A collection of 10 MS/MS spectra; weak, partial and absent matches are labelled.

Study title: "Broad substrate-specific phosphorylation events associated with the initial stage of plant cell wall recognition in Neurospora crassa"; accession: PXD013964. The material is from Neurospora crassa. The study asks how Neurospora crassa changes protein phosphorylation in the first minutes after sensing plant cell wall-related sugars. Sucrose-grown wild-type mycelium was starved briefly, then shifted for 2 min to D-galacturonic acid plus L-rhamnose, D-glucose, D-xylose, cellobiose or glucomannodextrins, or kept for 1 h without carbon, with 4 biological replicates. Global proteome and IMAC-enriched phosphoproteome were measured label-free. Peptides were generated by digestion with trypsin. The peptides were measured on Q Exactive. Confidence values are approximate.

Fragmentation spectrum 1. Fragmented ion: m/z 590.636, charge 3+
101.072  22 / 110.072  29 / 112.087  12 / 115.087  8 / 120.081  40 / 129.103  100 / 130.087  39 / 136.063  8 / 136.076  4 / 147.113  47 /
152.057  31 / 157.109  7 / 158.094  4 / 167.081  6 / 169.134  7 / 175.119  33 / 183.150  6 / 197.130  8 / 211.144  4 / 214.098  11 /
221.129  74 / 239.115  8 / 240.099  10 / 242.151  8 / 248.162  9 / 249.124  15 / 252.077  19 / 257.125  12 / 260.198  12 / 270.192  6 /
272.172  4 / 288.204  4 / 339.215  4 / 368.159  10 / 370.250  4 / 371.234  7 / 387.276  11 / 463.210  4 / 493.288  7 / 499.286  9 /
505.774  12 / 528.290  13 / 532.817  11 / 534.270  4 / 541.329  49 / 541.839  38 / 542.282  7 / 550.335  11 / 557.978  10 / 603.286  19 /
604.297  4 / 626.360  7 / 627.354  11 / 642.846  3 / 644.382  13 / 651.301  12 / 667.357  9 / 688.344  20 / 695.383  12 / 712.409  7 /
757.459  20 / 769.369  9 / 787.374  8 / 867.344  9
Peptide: TFERS[+79.9663]PSKLQQQIK (probable, 95%)
Monoisotopic mass: 1768.8873 Da | Protein match: Transcriptional regulatory protein DEP1 (NCU09130, Q7S2L8) | Species: Neurospora crassa | Neutral mass: 1768.886 Da
Annotated peaks:
| m/z | ion |
|---|---|
| 101.072 | Imm-Q |
| 112.087 | Imm-R-NH3 |
| 120.081 | Imm-F |
| 129.103 | y1-H2O |
| 130.087 | y1-NH3 |
| 147.113 | y1 |
| 221.129 | a2 |
| 249.124 | b2 |
| 260.198 | y2 |
| 371.234 | y3-NH3 |
| 499.286 | y4-NH3 |
| 534.270 | b4 |
| 557.978 | precursor-H3PO4+++ |
| 603.286 | b5-H3PO4 |
| 627.354 | y5-NH3 |
| 642.846 | b11-H3PO4++ |
| 644.382 | y5 |
| 712.409 | y12-H3PO4++ |
| 757.459 | y6 |
| 787.374 | b7-H3PO4 |
| 867.344 | b7-H2O |

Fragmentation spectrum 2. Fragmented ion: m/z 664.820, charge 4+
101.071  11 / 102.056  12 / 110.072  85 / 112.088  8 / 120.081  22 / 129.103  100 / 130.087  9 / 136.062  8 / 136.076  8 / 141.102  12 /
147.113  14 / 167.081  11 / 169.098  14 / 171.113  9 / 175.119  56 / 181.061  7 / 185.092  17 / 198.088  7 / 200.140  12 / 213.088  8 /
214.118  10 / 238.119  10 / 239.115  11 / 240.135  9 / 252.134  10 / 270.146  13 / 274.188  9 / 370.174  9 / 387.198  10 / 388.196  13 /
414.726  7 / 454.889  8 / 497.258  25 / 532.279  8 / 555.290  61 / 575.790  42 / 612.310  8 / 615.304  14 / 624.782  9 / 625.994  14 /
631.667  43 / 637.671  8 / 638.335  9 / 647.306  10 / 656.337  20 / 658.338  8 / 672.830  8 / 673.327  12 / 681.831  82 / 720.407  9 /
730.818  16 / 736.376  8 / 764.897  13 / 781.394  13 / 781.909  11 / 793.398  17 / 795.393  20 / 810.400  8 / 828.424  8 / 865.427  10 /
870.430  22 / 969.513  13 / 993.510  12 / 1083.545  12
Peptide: KSGASPSPSAVNIPDSPRPGSS[+79.9663]HSTR (unlikely, 35%); or KSGASPSPSAVNIPDSPRPGS[+79.9663]SHSTR (unlikely, 25%); or KSGASPSPSAVNIPDSPRPGSSHS[+79.9663]TR (unlikely, 10%); or KSGASPSPSAVNIPDS[+79.9663]PRPGSSHSTR (unlikely, 10%); or something else (unlikely, 20%)
The site of the modification is ambiguous.
Neutral mass: 2655.251 Da
Annotated peaks, assuming the first:
| m/z | ion |
|---|---|
| 110.072 | Imm-H |
| 112.088 | Imm-R-NH3 |
| 175.119 | y1 |
| 532.279 | y10-H3PO4++ |
| 575.790 | y11-H3PO4++ |
| 615.304 | b7 |
| 624.782 | y11++ |
| 638.335 | b14-H2O++ |
| 681.831 | y13-H3PO4++ |
| 730.818 | y13++ |
| 781.394 | b9-H2O |
| 795.393 | y15-H3PO4++ |
| 870.430 | b10 |
| 969.513 | b11 |
| 1083.545 | b12 |

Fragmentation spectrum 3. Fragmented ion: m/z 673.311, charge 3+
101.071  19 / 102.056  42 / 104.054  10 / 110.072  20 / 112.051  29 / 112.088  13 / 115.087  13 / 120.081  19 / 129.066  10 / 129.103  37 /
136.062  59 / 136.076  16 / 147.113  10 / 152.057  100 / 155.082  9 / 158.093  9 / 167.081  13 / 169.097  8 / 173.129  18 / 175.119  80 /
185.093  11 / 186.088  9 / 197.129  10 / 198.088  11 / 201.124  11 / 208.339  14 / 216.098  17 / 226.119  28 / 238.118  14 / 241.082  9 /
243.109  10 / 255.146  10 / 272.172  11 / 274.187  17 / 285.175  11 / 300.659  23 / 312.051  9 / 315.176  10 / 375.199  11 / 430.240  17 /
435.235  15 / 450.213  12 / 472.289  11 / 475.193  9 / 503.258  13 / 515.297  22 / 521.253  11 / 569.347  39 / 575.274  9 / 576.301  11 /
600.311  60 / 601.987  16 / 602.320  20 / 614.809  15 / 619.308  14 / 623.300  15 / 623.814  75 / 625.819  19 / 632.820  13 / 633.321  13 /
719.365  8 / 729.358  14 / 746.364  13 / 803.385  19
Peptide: [-17.0265]-QLTGTT[+79.9663]VNQEEGQPPVTR (unlikely, 25%); or [-17.0265]-QLTGT[+79.9663]TVNQEEGQPPVTR (unlikely, 20%); or [-17.0265]-QLT[+79.9663]GTTVNQEEGQPPVTR (unlikely, 10%); or something else (possible, 45%)
The site of the modification is ambiguous.
Neutral mass: 2016.911 Da
Annotated peaks, assuming the first:
| m/z | ion |
|---|---|
| 101.071 | Imm-Q |
| 102.056 | Imm-E |
| 112.088 | Imm-R-NH3 |
| 158.093 | y1-NH3 |
| 175.119 | y1 |
| 197.129 | a2 |
| 285.175 | y5++ |
| 472.289 | y4 |
| 569.347 | y5 |

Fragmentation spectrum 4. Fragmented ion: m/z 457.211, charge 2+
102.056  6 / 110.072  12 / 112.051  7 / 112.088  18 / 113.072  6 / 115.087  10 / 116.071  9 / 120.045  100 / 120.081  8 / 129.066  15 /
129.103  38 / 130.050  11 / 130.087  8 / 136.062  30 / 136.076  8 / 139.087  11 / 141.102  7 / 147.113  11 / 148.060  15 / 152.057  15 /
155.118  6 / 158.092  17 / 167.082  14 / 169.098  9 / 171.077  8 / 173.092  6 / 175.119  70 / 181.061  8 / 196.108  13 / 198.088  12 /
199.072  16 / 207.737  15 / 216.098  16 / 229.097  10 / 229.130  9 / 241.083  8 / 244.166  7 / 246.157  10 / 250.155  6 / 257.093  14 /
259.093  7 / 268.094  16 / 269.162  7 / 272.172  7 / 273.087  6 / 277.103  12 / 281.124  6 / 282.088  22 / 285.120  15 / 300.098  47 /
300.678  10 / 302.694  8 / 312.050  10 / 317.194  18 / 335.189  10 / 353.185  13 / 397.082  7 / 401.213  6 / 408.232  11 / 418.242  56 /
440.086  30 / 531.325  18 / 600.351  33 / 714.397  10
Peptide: TNS[+79.9663]LTAAR (confident, 99%)
Monoisotopic mass: 912.4066 Da | Protein match: Meiotically up-regulated 72 protein (NCU09079, V5IPY0) | Species: Neurospora crassa | Neutral mass: 912.407 Da
Annotated peaks:
| m/z | ion |
|---|---|
| 112.088 | Imm-R-NH3 |
| 158.092 | y1-NH3 |
| 175.119 | y1 |
| 198.088 | b2-H2O |
| 199.072 | b2-NH3 |
| 216.098 | b2 |
| 229.130 | y2-NH3 |
| 246.157 | y2 |
| 285.120 | b3-H3PO4 |
| 300.678 | y6-H3PO4++ |
| 317.194 | y3 |
| 401.213 | y4-NH3 |
| 418.242 | y4 |
| 531.325 | y5 |
| 600.351 | y6-H3PO4 |
| 714.397 | y7-H3PO4 |

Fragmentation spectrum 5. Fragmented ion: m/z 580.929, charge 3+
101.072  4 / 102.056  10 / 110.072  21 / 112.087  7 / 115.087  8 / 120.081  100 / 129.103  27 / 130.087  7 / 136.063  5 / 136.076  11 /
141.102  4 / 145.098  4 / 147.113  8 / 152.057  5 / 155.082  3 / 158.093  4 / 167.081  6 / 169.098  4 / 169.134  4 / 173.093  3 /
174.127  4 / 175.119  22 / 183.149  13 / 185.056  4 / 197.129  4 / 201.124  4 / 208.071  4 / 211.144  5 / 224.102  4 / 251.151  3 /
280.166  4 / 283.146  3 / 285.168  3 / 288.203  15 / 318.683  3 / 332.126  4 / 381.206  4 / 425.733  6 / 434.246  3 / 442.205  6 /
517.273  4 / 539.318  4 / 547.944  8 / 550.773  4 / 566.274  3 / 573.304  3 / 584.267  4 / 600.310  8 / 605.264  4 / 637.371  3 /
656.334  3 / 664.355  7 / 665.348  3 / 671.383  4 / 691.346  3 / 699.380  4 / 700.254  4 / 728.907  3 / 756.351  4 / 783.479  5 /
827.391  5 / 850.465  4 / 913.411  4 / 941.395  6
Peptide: KT[+79.9663]TSDSLTAEDDHLK (unlikely, 30%); or KTTS[+79.9663]DSLTAEDDHLK (unlikely, 25%); or KTTSDS[+79.9663]LTAEDDHLK (unlikely, 20%); or KTT[+79.9663]SDSLTAEDDHLK (unlikely, 10%); or something else (unlikely, 15%)
The site of the modification is ambiguous.
Protein match: Cytoplasmic dynein 1 light intermediate chain (NCU09982, Q7S092) | Species: Neurospora crassa | Neutral mass: 1739.765 Da
Annotated peaks, assuming the first:
| m/z | ion |
|---|---|
| 102.056 | Imm-E |
| 110.072 | Imm-H |
| 129.103 | y1-H2O |
| 130.087 | y1-NH3 |
| 147.113 | y1 |
| 700.254 | b6 |
| 756.351 | y6 |
| 827.391 | y7 |

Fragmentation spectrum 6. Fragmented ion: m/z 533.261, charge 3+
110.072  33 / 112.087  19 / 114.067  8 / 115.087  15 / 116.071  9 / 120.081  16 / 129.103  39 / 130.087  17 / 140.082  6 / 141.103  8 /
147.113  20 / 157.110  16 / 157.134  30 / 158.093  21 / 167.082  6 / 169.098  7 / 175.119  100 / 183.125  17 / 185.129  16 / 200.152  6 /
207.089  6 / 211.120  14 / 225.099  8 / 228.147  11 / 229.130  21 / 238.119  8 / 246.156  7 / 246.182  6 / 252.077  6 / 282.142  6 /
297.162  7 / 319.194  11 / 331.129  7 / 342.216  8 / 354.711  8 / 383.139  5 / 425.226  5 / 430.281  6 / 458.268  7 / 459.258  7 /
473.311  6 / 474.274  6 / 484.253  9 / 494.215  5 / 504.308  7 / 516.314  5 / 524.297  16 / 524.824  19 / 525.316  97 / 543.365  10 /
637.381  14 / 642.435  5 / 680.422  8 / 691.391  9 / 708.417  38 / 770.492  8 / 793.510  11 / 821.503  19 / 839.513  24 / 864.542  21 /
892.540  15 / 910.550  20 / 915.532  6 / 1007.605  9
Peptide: ALEMGT[+79.9663]PPFTPTKK (probable, 90%)
Monoisotopic mass: 1596.7623 Da | Protein match: Histone-lysine N-methyltransferase set9 (hlm-1, Q7SBJ9) | Species: Neurospora crassa | Neutral mass: 1596.761 Da
Annotated peaks:
| m/z | ion |
|---|---|
| 120.081 | Imm-F |
| 129.103 | y1-H2O |
| 130.087 | y1-NH3 |
| 147.113 | y1 |
| 157.134 | a2 |
| 185.129 | b2 |
| 458.268 | y8++ |
| 473.311 | y4 |
| 915.532 | y8 |

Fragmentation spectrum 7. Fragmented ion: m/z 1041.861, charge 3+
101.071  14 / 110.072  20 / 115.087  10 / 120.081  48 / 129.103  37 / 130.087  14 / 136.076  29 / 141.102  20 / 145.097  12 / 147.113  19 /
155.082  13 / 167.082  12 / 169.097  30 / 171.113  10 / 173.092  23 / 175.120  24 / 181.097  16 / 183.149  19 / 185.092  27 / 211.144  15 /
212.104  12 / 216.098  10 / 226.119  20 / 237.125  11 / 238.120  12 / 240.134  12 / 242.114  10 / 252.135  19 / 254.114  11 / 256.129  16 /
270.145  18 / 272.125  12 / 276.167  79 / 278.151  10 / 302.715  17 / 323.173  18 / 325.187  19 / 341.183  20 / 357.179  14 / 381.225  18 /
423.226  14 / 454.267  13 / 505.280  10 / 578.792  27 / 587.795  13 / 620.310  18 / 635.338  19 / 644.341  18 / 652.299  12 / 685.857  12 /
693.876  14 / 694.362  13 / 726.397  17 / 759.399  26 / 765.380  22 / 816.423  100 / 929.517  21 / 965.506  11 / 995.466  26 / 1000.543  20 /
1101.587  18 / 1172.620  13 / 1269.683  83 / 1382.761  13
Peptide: SSTPPLNT[+79.9663]PSHTQTLVLPATALPSQLDTR (unlikely, 25%); or S[+79.9663]STPPLNTPSHTQTLVLPATALPSQLDTR (unlikely, 20%); or SST[+79.9663]PPLNTPSHTQTLVLPATALPSQLDTR (unlikely, 20%); or SS[+79.9663]TPPLNTPSHTQTLVLPATALPSQLDTR (unlikely, 10%); or something else (unlikely, 25%)
The site of the modification is ambiguous.
Neutral mass: 3122.561 Da
Annotated peaks, assuming the first:
| m/z | ion |
|---|---|
| 101.071 | Imm-Q |
| 110.072 | Imm-H |
| 175.120 | y1 |
| 252.135 | PAT-H2O internal |
| 270.145 | PAT internal |
| 276.167 | y2 |
| 325.187 | PLN internal |
| 341.183 | PATA internal |
| 357.179 | QLD internal |
| 454.267 | PATAL internal |
| 635.338 | y12++ |
| 816.423 | y7 |
| 929.517 | y8 |
| 1000.543 | y9 |
| 1101.587 | y10 |
| 1172.620 | y11 |
| 1269.683 | y12 |
| 1382.761 | y13 |

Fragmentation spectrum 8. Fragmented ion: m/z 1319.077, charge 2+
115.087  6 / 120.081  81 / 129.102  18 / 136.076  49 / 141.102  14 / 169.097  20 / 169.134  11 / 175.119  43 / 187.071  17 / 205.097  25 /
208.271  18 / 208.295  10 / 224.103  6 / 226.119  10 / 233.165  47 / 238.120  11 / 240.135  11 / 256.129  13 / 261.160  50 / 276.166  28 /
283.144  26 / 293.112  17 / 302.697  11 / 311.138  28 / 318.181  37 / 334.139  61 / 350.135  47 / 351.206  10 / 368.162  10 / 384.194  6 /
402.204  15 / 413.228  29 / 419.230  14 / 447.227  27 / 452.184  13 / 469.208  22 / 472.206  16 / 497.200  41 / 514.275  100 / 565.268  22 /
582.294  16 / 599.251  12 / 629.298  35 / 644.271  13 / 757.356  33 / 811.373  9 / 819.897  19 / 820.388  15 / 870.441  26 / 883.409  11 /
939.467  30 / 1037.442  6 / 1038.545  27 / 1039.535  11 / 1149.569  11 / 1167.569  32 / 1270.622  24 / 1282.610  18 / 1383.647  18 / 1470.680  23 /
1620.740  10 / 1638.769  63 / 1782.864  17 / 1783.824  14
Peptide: IFGEYFGSPASTDEVS[+79.9663]LQDTHTR (confident, 99%)
Monoisotopic mass: 2636.1432 Da | Protein match: P-type Na(+) transporter (ena-1, Q1K506) | Species: Neurospora crassa | Neutral mass: 2636.139 Da
Annotated peaks:
| m/z | ion |
|---|---|
| 120.081 | Imm-F |
| 136.076 | Imm-Y |
| 141.102 | PA-CO internal |
| 169.097 | PA internal |
| 175.119 | y1 |
| 187.071 | GE internal |
| 205.097 | FG internal |
| 233.165 | a2 |
| 238.120 | SPA-H2O internal |
| 256.129 | SPA internal |
| 261.160 | b2 |
| 276.166 | y2 |
| 283.144 | YF-CO internal |
| 293.112 | EY internal |
| 311.138 | YF internal |
| 318.181 | b3 |
| 334.139 | FGE internal |
| 350.135 | GEY internal |
| 368.162 | YFG internal |
| 413.228 | y3 |
| 419.230 | a4 |
| 447.227 | b4 |
| 472.206 | PASTD internal |
| 497.200 | FGEY internal |
| 514.275 | y4 |
| 629.298 | y5 |
| 757.356 | b6 |
| 819.897 | y15-H3PO4++ |
| 870.441 | y7 |
| 883.409 | b8-H2O |
| 939.467 | y8-H3PO4 |
| 1037.442 | y8 |
| 1038.545 | y9-H3PO4 |
| 1167.569 | y10-H3PO4 |
| 1282.610 | y11-H3PO4 |
| 1383.647 | y12-H3PO4 |
| 1470.680 | y13-H3PO4 |
| 1638.769 | y15-H3PO4 |

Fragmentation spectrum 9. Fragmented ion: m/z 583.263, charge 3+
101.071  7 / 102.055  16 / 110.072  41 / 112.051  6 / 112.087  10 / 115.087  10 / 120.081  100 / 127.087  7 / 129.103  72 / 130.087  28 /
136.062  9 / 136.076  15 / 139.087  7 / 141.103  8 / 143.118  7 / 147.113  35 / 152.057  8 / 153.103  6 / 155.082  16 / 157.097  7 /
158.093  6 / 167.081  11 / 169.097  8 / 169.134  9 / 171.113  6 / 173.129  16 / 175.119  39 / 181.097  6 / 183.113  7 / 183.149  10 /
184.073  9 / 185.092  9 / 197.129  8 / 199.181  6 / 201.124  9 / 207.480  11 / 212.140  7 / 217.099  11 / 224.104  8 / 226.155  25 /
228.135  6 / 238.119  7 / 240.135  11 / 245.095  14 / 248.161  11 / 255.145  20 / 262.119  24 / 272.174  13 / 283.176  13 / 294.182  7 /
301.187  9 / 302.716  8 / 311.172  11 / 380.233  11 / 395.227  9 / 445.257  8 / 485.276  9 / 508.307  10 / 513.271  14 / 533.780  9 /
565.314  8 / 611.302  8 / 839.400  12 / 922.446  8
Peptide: FNSPGPKT[+79.9663]PMTDTFK (likely, 65%); or FNS[+79.9663]PGPKTPMTDTFK (unlikely, 35%)
The site of the modification is ambiguous.
Protein match: Cell morphogenesis protein (NCU09740, Q7SEI5) | Species: Neurospora crassa | Neutral mass: 1746.767 Da
Annotated peaks, assuming the first:
| m/z | ion |
|---|---|
| 120.081 | Imm-F |
| 129.103 | y1-H2O |
| 130.087 | y1-NH3 |
| 147.113 | y1 |
| 245.095 | b2-NH3 |
| 262.119 | b2 |
| 283.176 | GPK internal |
| 294.182 | y2 |
| 380.233 | PGPK internal |
| 395.227 | y3 |
| 611.302 | y5 |
| 839.400 | y7 |
| 922.446 | y8-H3PO4 |

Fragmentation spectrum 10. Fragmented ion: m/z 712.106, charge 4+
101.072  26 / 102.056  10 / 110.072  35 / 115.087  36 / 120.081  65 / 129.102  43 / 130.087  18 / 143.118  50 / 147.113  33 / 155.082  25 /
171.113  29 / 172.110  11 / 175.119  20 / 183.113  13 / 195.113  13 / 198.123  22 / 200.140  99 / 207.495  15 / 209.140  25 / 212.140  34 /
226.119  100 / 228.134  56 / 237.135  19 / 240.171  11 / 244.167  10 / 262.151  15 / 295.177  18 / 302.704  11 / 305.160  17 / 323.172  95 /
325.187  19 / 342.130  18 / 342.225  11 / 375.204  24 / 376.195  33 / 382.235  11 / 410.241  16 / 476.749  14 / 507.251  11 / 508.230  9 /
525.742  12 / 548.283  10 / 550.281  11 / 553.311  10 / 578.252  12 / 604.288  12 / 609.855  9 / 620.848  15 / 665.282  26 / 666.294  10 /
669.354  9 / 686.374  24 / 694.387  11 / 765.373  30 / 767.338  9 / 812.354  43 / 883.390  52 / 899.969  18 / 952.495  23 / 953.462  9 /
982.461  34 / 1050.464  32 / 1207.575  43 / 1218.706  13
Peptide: GRKPS[+79.9663]ALASTPGLPPQPQVAFSSDNSR (likely, 75%); or GRKPSALAST[+79.9663]PGLPPQPQVAFSSDNSR (unlikely, 10%); or GRKPSALAS[+79.9663]TPGLPPQPQVAFSSDNSR (unlikely, 10%)
The site of the modification is ambiguous.
Protein match: Glucose-6-phosphate 1-epimerase (NCU02786, V5IRA9) | Species: Neurospora crassa | Neutral mass: 2844.395 Da
Annotated peaks, assuming the first:
| m/z | ion |
|---|---|
| 101.072 | Imm-Q |
| 120.081 | Imm-F |
| 175.119 | y1 |
| 262.151 | y2 |
| 323.172 | PPQ internal |
| 325.187 | PQV internal |
| 342.225 | b3 |
| 376.195 | y3 |
| 382.235 | b8-H3PO4++ |
| 548.283 | PPQPQ internal |
| 553.311 | b12-H3PO4++ |
| 578.252 | y5 |
| 604.288 | y11++ |
| 609.855 | b13-H3PO4++ |
| 665.282 | y6 |
| 765.373 | y14++ |
| 812.354 | y7 |
| 883.390 | y8 |
| 982.461 | y9 |
| 1207.575 | y11 |
| 1218.706 | b13-H3PO4 |